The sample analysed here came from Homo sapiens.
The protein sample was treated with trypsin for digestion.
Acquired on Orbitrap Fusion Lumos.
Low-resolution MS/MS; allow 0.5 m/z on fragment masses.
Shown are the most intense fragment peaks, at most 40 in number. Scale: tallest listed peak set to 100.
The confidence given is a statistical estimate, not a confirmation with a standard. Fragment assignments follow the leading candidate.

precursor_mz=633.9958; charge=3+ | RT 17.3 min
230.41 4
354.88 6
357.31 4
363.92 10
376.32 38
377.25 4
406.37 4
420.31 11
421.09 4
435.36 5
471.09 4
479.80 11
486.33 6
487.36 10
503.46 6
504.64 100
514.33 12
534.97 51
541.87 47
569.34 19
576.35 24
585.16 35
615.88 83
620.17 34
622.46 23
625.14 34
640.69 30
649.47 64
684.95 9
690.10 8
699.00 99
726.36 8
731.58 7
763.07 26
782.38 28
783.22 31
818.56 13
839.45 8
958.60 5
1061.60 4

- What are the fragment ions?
  m/z 363.92: b5^2
m/z 376.32: y1
m/z 377.25: y1+i
m/z 420.31: b6^2
m/z 486.33: y2-H2O
m/z 487.36: y2-NH3
m/z 504.64: y2
m/z 541.87: b7^2
m/z 576.35: b8-H2O^2
m/z 585.16: b8^2
m/z 649.47: b9^2
m/z 690.10: b10-H2O^2
m/z 699.00: b10^2
m/z 726.36: b5
m/z 731.58: y4
m/z 763.07: b11^2
m/z 818.56: y5
m/z 839.45: b6
m/z 1061.60: y6

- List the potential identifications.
  (tmt)-SHNSALY(ph)SQVQK(tmt)
Confidence: 0.98
Not ruled out: none close

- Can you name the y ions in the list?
  y1, y2, y4, y5 and y6.